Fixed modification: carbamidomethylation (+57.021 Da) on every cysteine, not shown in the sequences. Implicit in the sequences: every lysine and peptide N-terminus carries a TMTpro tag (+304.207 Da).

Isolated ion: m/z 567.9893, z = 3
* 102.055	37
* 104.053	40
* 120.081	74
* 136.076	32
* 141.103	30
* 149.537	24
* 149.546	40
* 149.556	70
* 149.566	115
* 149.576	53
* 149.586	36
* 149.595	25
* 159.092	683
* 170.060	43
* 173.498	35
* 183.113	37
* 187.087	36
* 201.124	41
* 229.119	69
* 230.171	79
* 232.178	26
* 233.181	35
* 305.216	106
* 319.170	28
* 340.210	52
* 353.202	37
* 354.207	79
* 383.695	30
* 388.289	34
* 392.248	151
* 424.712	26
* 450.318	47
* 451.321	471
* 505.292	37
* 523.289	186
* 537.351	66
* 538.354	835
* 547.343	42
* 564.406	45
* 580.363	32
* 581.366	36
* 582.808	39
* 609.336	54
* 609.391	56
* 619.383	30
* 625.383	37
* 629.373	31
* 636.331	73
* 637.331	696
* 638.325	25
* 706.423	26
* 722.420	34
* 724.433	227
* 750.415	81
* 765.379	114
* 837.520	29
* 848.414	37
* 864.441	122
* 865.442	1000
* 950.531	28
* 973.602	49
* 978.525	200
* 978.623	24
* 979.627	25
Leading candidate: SMNIDLWSK - confident, 99%
Formula: C64[13C]14H126N14[15N]4O21S; Theoretical neutral mass: 1700.9417 Da; Cleavages seen: 8 of 8; Species: Mus musculus; Order not fixed by the main ion series: none
Peaks accounted for: b5 865.442 | y2 538.354 | b3 637.331 | imm(W) 159.092 | y1 451.321 | y3 724.433 | b6 978.525 | b2 523.289 | b1 392.248 | intact tag 305.216 | b4 750.415 | y3-17^2+ 354.207 | int. ID 229.119 | a3 609.336 | int. ID-28 201.124 | imm(M) 104.053 | b5-17 848.414 | a4 722.420 | y4 837.520 | a6 950.531 | y3-18 706.423

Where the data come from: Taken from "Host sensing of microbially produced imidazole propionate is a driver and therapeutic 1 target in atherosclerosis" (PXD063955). Source species: Mus musculus. Proteins were proteolysed with trypsin. Fragment spectra were generated by HCD and measured on Orbitrap Fusion.